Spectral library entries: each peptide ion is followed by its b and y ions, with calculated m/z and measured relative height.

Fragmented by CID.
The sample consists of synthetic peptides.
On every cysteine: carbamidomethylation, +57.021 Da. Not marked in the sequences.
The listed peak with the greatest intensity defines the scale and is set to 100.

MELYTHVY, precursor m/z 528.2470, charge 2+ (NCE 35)
182.081(17) = y1 | 261.090(58) = b2 | 281.150(4) = y2 | 374.174(21) = b3 | 388.176(5) = b6²⁺ |
398.205(2) = y6²⁺ | 418.208(6) = y3 | 437.710(14) = b7²⁺ | 519.256(46) = y4 | 537.238(2) = b4 |
638.285(2) = b5 | 682.320(43) = y5 | 775.344(8) = b6 | 795.404(100) = y6 | 874.413(23) = b7 |
924.446(14) = y7

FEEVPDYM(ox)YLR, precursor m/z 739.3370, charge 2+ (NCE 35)
277.118(10) = b2 | 406.161(17) = b3 | 487.226(7) = y7²⁺ | 505.229(25) = b4 | 598.302(1) = y4 |
601.282(1) = y9²⁺ | 717.309(2) = b6 | 761.365(2) = y5 | 876.392(2) = y6 | 973.445(100) = y7 |
1072.513(7) = y8 | 1201.556(6) = y9

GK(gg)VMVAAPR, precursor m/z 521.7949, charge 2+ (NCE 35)
175.119(5) = y1 | 207.627(1) = y4²⁺ | 257.161(9) = y5²⁺ | 265.641(2) = b4²⁺ | 272.172(31) = y2 |
300.167(25) = b2 | 315.176(1) = b5²⁺ | 343.209(32) = y3 | 372.215(8) = y7²⁺ | 386.213(2) = b7²⁺ |
399.235(100) = b3 | 414.246(51) = y4 | 434.739(2) = b8²⁺ | 493.284(31) = y8²⁺ | 513.314(73) = y5 |
530.276(13) = b4 | 629.344(33) = b5 | 644.355(75) = y6 | 700.381(23) = b6 | 743.423(74) = y7 |
771.418(29) = b7 | 868.471(2) = b8

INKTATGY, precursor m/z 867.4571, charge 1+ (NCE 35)
340.150(5) = y3 | 356.229(22) = b3 | 411.187(1) = y4 | 457.277(34) = b4 | 512.235(5) = y5 |
528.314(65) = b5 | 629.362(100) = b6 | 640.330(59) = y6 | 686.383(62) = b7 | 754.373(12) = y7

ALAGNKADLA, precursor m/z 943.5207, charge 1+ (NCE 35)
427.230(4) = b5 | 517.298(6) = y5 | 555.325(10) = b6 | 626.362(26) = b7 | 631.341(2) = y6 |
688.362(11) = y7 | 741.389(54) = b8 | 759.400(21) = y8 | 854.473(100) = b9 | 872.484(3) = y9

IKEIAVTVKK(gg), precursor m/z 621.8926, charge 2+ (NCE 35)
242.186(17) = b2 | 261.156(9) = y1 | 371.229(33) = b3 | 378.237(3) = b7²⁺ | 389.251(29) = y2 |
427.771(3) = b8²⁺ | 484.313(21) = b4 | 488.319(20) = y3 | 501.303(24) = y8²⁺ | 555.350(30) = b5 |
565.351(87) = y9²⁺ | 589.367(100) = y4 | 654.419(34) = b6 | 688.435(35) = y5 | 755.466(13) = b7 |
759.472(57) = y6 | 854.535(16) = b8 | 872.556(48) = y7 | 982.630(9) = b9 | 1001.599(78) = y8

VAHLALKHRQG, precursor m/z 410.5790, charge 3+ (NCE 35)
171.113(8) = b2 | 249.133(47) = y4²⁺ | 303.192(5) = b6²⁺ | 308.172(20) = b3 | 313.180(8) = y5²⁺ |
360.199(18) = y3 | 367.240(18) = b7²⁺ | 369.722(10) = y6²⁺ | 405.241(30) = y7²⁺ | 421.256(8) = b4 |
435.769(5) = b8²⁺ | 461.783(58) = y8²⁺ | 492.293(10) = b5 | 497.258(40) = y4 | 513.820(8) = b9²⁺ |
530.312(100) = y9²⁺ | 565.831(70) = y10²⁺ | 577.849(15) = b10²⁺ | 605.377(18) = b6 | 733.472(5) = b7

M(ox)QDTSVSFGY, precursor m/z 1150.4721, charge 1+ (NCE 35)
386.171(2) = y3 | 391.128(27) = b3 | 473.203(4) = y4 | 492.176(43) = b4 | 572.271(5) = y5 |
579.208(22) = b5 | 659.304(10) = y6 | 678.276(84) = b6 | 760.351(13) = y7 | 765.308(42) = b7 |
912.377(100) = b8 | 969.398(63) = b9

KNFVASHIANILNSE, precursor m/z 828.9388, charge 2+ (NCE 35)
243.145(2) = b2 | 349.135(5) = y3 | 390.214(4) = b3 | 392.709(2) = b7²⁺ | 449.251(4) = b8²⁺ |
462.219(7) = y4 | 484.769(1) = b9²⁺ | 489.282(6) = b4 | 541.791(7) = b10²⁺ | 549.283(3) = y10²⁺ |
560.319(8) = b5 | 575.304(13) = y5 | 584.801(9) = y11²⁺ | 598.333(22) = b11²⁺ | 634.336(5) = y12²⁺ |
647.351(11) = b6 | 654.875(29) = b12²⁺ | 689.346(23) = y6 | 707.870(10) = y13²⁺ | 711.896(34) = b13²⁺ |
755.412(100) = b14²⁺ | 760.384(12) = y7 | 764.891(10) = y14²⁺ | 784.410(27) = b7 | 873.468(4) = y8 |
897.494(33) = b8 | 968.531(18) = b9 | 1010.527(8) = y9 | 1082.574(13) = b10 | 1097.559(10) = y10 |
1168.596(12) = y11 | 1195.658(31) = b11 | 1267.664(8) = y12 | 1308.742(22) = b12 | 1414.733(3) = y13 |
1422.785(1) = b13 | 1528.775(2) = y14

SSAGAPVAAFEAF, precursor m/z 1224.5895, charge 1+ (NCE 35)
471.220(2) = b6 | 513.234(3) = y4 | 570.288(8) = b7 | 584.271(4) = y5 | 641.325(8) = b8 |
655.309(10) = y6 | 712.362(17) = b9 | 754.377(7) = y7 | 851.430(96) = y8 | 859.431(24) = b10 |
922.467(17) = y9 | 979.488(16) = y10 | 988.473(54) = b11 | 1050.526(24) = y11 | 1059.510(100) = b12 |
1137.557(6) = y12